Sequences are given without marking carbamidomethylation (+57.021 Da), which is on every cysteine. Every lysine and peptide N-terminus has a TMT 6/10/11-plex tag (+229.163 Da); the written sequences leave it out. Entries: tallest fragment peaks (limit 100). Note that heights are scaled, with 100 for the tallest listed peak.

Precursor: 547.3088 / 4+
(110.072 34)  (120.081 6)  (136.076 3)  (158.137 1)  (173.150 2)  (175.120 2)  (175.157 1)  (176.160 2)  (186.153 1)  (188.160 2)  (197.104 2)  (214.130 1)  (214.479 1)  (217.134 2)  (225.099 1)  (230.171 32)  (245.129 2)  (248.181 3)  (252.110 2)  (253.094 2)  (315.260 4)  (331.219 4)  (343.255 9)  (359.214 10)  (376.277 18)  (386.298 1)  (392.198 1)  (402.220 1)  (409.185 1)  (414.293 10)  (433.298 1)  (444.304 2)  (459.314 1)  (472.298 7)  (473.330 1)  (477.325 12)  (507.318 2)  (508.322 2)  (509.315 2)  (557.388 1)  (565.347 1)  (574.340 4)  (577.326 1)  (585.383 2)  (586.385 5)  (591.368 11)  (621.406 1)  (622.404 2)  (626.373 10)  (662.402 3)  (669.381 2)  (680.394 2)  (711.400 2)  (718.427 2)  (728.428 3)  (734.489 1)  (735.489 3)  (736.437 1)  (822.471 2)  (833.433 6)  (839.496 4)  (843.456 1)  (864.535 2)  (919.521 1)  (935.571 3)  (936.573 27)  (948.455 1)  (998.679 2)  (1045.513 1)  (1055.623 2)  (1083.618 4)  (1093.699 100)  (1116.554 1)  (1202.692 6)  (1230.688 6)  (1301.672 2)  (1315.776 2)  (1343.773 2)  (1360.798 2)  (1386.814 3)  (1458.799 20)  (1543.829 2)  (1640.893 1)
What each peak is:
376.277 → y1 +K
477.325 → y2 +T
591.368 → y3 +N
728.428 → y4 +H
843.456 → y5 +D
343.255 → b1 +I
414.293 → b2 +A
626.373 → b4 +PN(+0.98)
839.496 → b6 +GR
1083.618 → b8 +PF
1230.688 → b9 +F
1343.773 → b10 +I
1458.799 → b11 +D
459.314 → y2-H2O
574.340 → y3-NH3
711.400 → y4-NH3
1543.829 → y11-NH3
822.471 → b6-NH3
919.521 → b7-NH3
315.260 → a1
386.298 → a2
1055.623 → a8
1202.692 → a9
1315.776 → a10
392.198 → int. PFF
110.072 → imm(H)
120.081 → imm(F)
230.171 → whole tag
Candidate sequences:
* IAPN(+0.98)GRPFFIDHNTK	almost certain, 98%
Chemical formula: C95[13C]8H158N24[15N]2O26
Explained intensity: 46%
Backbone bonds with an ion: 11 of 14
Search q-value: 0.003
Protein's organism: Homo sapiens
Neutral mass: 2185.206 Da
Order not fixed by the main ion series: P3-N4, G5-R6, P7-F8

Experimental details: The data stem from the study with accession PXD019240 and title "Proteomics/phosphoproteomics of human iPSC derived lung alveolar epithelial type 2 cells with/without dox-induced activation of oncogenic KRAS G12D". The sample was sourced from Homo sapiens. The sample: strain: iPSC line with NKX2-1 GFP and SFTPC tdTomato reporters; material: iPSC-derived alveolar epithelial type 2 cells; genotype: doxycycline-inducible KRAS G12D in AAVS1; extract: whole proteome; tmt mix: doxycycline vs vehicle. The sample was digested using trypsin. Instrument used: Q Exactive HF-X. Peaks come from MaxQuant's processed lists, in which most multiply charged fragments are given as 1+.